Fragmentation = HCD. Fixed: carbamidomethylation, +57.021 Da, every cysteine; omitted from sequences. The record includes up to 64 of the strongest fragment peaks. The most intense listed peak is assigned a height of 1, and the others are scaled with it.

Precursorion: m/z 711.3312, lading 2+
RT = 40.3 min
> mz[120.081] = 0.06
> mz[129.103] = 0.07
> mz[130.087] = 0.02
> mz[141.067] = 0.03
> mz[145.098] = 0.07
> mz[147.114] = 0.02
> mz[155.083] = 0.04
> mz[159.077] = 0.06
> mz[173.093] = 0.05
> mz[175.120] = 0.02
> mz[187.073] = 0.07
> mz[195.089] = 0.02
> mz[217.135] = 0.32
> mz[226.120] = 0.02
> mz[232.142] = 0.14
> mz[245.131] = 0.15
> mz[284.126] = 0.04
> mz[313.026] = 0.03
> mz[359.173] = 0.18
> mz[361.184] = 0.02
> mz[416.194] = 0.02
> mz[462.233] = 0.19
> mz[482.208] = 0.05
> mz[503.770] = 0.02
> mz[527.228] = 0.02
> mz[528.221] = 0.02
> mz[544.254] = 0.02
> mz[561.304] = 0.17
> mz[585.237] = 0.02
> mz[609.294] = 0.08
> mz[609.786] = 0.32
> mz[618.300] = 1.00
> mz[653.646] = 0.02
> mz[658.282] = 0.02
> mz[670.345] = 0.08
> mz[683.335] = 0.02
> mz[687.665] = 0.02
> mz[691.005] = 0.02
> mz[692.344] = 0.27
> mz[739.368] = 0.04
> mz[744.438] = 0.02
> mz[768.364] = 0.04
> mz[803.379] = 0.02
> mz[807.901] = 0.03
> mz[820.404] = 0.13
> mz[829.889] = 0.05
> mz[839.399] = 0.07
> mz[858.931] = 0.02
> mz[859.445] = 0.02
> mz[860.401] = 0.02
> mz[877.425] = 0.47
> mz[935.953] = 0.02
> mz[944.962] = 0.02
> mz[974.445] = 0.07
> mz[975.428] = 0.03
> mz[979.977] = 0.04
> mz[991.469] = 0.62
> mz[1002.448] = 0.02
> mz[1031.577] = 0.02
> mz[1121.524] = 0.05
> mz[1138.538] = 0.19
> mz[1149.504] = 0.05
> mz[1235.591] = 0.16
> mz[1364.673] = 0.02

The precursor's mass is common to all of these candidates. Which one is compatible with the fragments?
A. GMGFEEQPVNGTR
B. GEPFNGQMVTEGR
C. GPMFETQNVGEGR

Answer: B
b and y ions that find a matching peak: 2 for A, 14 for B and 4 for C.

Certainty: 99%
Peak annotations:
* 175.12 = y1
* 232.14 = y2
* 361.18 = y3
* 462.23 = y4
* 561.30 = y5
* 692.34 = y6
* 820.40 = y7
* 877.43 = y8
* 991.47 = y9
* 1138.54 = y10
* 1235.59 = y11
* 618.30 = y11++
* 187.07 = b2
* 284.13 = b3
* 803.38 = y7-NH3
* 860.40 = y8-NH3
* 974.45 = y9-NH3
* 609.29 = y11-H2O++
* 609.79 = y11-NH3++
* 527.23 = b5-H2O
* 585.24 = b6-NH3
* 159.08 = a2
* 217.14 = internal-PF-CO
* 245.13 = internal-PF
* 359.17 = internal-PFN
* 416.19 = internal-PFNG
* 544.25 = internal-PFNGQ
* 120.08 = F immonium